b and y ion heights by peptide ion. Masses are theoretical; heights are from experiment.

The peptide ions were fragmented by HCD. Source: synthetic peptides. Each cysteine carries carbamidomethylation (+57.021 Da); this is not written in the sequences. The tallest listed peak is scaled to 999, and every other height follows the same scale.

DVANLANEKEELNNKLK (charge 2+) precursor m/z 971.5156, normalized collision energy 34
147.113 283 y1
215.103 999 b2
260.197 313 y2
286.140 581 b3
388.292 149 y3
400.183 626 b4
502.335 104 y4
513.267 373 b5
584.304 134 b6
616.378 224 y5
729.462 209 y6
771.928 149 y13(2+)
828.949 89 y14(2+)
858.504 179 y7
864.468 134 y15(2+)
987.547 253 y8
1084.527 89 b10
1115.642 239 y9
1358.727 149 y11
1429.765 194 y12

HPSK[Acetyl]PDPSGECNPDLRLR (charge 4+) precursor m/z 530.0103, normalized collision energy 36
175.119 140 y1
235.119 519 b2
246.632 40 b4(2+)
279.198 260 y4(2+)
288.203 20 y2
352.672 20 b6(2+)
385.238 90 y6(2+)
442.259 60 y7(2+)
471.902 110 y12(3+)
492.257 529 b4
522.274 180 y8(2+)
557.388 210 y4
586.796 70 y9(2+)
615.306 460 y10(2+)
658.822 579 y11(2+)
704.336 130 b6
707.349 999 y12(2+)
769.468 40 y6

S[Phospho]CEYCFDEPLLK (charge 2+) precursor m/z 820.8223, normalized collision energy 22
147.113 270 y1
260.197 210 y2
328.036 250 b2
457.079 450 b3
470.334 500 y4
599.376 240 y5
620.142 220 b4
714.403 260 y6
861.472 549 y7
1021.502 999 y8
1184.566 799 y9
1313.608 200 y10

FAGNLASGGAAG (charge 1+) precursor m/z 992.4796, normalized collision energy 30
147.076 62 y2
218.114 62 y3
219.113 406 b2
275.135 31 y4
276.134 156 b3
332.156 94 y5
390.177 843 b4
419.188 297 y6
490.226 453 y7
503.261 999 b5
574.298 749 b6
603.310 203 y8
661.330 250 b7
717.353 47 y9
718.352 140 b8
774.374 62 y10
775.373 297 b9
846.410 421 b10
917.448 219 b11

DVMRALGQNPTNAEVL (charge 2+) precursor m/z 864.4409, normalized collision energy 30
132.102 70 y1
215.103 40 b2
231.170 200 y2
360.213 20 y3
502.244 100 b4
541.774 20 b10(2+)
545.293 40 y5
573.281 110 b5
592.298 40 b11(2+)
649.320 40 b12(2+)
684.838 779 b13(2+)
686.365 450 b6
743.387 170 b7
749.359 50 b14(2+)
798.894 20 b15(2+)
871.445 390 b8
985.495 999 y9
1082.541 20 b10
1155.600 50 y11
1183.589 150 b11
1226.638 20 y12
1297.632 130 b12
1368.669 90 b13
1497.711 180 b14

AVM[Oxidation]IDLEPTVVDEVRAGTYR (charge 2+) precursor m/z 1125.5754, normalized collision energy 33
171.113 50 b2
175.119 161 y1
318.148 202 b3
338.182 30 y2
431.232 20 b4
496.251 50 y4
546.259 71 b5
567.289 61 y5
659.343 20 b6
723.390 91 y6
731.886 706 y13(2+)
788.386 71 b7
796.407 71 y14(2+)
822.458 81 y7
852.949 999 y15(2+)
910.463 50 y16(2+)
951.501 333 y8
967.005 50 y17(2+)
1040.523 20 y18(2+)
1085.555 101 b10
1462.765 81 y13

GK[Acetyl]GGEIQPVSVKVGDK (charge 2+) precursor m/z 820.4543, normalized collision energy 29
147.113 70 y1
228.134 290 b2
262.140 20 y2
285.156 150 b3
319.161 180 y3
342.177 30 b4
418.230 180 y4
471.220 140 b5
546.325 270 y5
584.304 180 b6
645.393 60 y6
706.891 140 y14(2+)
712.362 200 b7
732.425 220 y7
831.493 30 y8
908.484 30 b9
928.546 999 y9
1056.605 190 y10
1094.584 30 b11
1169.689 200 y11
1321.747 50 b13
1355.753 60 y13
1412.774 240 y14

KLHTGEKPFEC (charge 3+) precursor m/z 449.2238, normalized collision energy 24
179.048 999 y1
190.126 10 b3(2+)
240.650 40 b4(2+)
242.186 30 b2
269.161 30 b5(2+)
308.091 70 y2
333.682 40 b6(2+)
379.245 150 b3
397.730 50 b7(2+)
480.293 20 b4
484.213 60 y8(2+)
519.790 140 b9(2+)
552.212 80 y4
584.311 779 b10(2+)
609.285 110 y10(2+)
666.357 50 b6
680.307 50 y5
794.452 20 b7
809.350 60 y6
866.371 70 y7
967.419 20 y8